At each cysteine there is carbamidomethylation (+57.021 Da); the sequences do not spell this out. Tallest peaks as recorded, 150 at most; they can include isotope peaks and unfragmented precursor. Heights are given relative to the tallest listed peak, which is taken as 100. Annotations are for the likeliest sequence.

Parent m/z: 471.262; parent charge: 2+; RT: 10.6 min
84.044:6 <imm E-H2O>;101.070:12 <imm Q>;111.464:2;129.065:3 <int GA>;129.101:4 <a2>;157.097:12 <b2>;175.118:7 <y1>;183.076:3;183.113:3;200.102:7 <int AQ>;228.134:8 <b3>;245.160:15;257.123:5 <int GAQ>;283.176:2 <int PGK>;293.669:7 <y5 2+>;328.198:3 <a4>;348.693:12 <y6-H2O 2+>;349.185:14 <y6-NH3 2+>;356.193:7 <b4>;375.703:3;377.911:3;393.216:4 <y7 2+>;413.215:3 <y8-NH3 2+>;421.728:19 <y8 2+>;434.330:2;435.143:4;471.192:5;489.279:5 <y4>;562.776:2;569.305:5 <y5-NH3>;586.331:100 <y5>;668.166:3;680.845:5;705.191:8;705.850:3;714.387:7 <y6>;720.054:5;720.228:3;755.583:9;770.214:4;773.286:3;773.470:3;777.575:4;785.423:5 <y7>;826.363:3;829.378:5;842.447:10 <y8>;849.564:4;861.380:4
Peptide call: VGAQPGKER (confident, 99%)
Modified residues: none
Calculated mass: 940.5090 Da
Explained intensity: 71%
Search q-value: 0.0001
Protein: peptidylprolyl isomerase (KIW84_050279, A0A9D4WL78)
Taxon: Pisum sativum
Residues whose order the peaks leave open: G6-E8

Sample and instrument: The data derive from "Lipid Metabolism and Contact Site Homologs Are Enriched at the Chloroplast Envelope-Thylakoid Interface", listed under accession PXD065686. The sample was taken from Lathyrus oleraceus. Recorded for this sample: material: chloroplast membrane fraction; extract: sucrose gradient membrane fraction, in-gel tryptic digest. Digested with trypsin. Instrument | Orbitrap Eclipse.